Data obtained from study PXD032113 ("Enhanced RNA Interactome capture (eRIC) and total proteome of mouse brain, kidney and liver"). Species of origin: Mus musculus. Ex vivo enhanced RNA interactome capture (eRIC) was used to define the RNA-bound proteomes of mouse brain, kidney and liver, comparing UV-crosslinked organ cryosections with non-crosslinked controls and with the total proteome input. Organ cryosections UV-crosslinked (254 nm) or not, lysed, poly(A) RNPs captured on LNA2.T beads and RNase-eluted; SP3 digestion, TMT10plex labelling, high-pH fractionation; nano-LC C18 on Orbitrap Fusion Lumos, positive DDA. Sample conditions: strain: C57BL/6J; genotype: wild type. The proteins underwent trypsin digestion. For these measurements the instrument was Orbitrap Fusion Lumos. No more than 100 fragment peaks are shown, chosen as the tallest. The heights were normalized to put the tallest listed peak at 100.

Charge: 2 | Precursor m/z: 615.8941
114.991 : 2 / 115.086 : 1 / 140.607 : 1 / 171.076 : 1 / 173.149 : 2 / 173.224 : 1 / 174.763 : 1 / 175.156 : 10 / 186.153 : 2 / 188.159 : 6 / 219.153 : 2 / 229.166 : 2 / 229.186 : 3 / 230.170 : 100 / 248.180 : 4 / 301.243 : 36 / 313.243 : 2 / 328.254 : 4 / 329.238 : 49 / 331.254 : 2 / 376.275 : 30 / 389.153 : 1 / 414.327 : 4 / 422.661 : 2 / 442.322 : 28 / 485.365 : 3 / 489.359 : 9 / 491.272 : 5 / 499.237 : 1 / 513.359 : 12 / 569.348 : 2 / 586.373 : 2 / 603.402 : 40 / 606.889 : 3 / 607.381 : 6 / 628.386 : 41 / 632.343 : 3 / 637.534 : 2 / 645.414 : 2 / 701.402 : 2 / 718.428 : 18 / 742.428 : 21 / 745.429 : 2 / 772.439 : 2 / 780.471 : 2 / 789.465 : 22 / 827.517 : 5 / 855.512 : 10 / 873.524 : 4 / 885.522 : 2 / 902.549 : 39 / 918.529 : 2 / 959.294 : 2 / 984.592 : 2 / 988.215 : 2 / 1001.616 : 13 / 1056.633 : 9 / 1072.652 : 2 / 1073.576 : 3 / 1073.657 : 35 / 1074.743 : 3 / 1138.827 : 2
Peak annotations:
| m/z | ion |
|---|---|
| 376.275 | y1 |
| 489.359 | y2 |
| 603.402 | y3 |
| 718.428 | y4 |
| 789.465 | y5 |
| 902.549 | y6 |
| 329.238 | b1 |
| 442.322 | b2 |
| 513.359 | b3 |
| 628.386 | b4 |
| 742.428 | b5 |
| 855.512 | b6 |
| 586.373 | y3-NH3 |
| 701.402 | y4-NH3 |
| 772.439 | y5-NH3 |
| 885.522 | y6-NH3 |
| 301.243 | a1 |
| 414.327 | a2 |
| 485.365 | a3 |
| 827.517 | a6 |
| 606.889 | precursor-H2O++ |
| 607.381 | precursor-NH3++ |
| 230.170 | cleaved tag |
Best hit: (tmt)-VLADNLK(tmt) [99%]
PTMs: a TMT 6/10/11-plex tag on the N-terminus and a TMT 6/10/11-plex tag on K7 | Chemical formula: C50[13C]8H101N11[15N]2O15 | Theoretical neutral mass: 1229.7749 Da | Mass error: -1.0 ppm | Explained intensity: 77% | Backbone bonds with an ion: 6 of 6